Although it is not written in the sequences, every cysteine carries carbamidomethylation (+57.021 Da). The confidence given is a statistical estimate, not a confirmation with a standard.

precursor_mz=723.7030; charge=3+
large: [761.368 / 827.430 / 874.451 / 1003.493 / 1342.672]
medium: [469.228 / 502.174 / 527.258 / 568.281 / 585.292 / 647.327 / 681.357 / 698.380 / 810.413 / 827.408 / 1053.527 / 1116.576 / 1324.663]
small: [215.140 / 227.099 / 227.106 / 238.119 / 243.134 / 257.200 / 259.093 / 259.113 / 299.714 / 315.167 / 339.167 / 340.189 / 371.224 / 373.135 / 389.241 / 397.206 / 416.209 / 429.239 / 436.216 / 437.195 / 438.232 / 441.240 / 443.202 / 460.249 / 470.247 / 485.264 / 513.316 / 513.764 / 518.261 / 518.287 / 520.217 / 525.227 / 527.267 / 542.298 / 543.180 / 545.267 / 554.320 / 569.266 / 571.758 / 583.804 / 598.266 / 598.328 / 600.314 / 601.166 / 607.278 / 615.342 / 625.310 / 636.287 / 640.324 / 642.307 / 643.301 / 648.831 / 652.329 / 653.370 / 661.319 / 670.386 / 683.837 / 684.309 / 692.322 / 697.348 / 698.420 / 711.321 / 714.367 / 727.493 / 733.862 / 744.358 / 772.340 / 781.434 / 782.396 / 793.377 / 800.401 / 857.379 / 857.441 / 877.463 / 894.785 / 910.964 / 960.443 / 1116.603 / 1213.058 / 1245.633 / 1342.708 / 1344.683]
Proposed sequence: GKVEGNIEPEIELNEEEIK, 0.99
Modified residues: none
Molecular formula: C93H153N23O36
Calculated monoisotopic mass: 2168.0849 Da
Error: +1.1 ppm
Matched intensity: 65%
Backbone bonds with an ion: 11 of 18
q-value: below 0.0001
From protein: TonB-dependent outer membrane receptor (CCNA_02106, A0A0H3C874)
Position in protein: 62-80
Taxon: Caulobacter vibrioides
Ion assignments: 215.140 IE-CO internal; 243.134 IE internal; 257.200 a3; 259.093 EE internal; 340.189 IEP internal; 371.224 y3-H2O; 373.135 NEE internal; 389.241 y3; 397.206 b4-NH3; 469.228 IEPE internal; 485.264 EIEL internal; 502.174 NEEE internal; 518.261 b10-H2O^2; 518.287 y4; 527.267 b10^2; 568.281 b6-NH3; 583.804 b11^2; 585.292 b6; 647.327 y5; 670.386 a7; 681.357 b7-NH3; 698.380 b7; 761.368 y6; 810.413 b8-NH3; 827.430 b8; 857.441 y7-NH3; 874.451 y7; 1003.493 y8; 1053.527 b10; 1116.576 y9; 1245.633 y10; 1324.663 y11-H2O; 1342.672 y11

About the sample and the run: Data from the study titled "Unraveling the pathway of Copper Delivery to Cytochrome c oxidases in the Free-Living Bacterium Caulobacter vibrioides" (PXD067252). The sample was obtained from Caulobacter vibrioides NA1000. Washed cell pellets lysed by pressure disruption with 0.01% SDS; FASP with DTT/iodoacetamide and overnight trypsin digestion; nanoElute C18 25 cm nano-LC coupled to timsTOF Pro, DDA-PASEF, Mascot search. Recorded for this sample: strain: NA1000; material: whole cells. Digested with trypsin. Spectrometer: timsTOF Pro.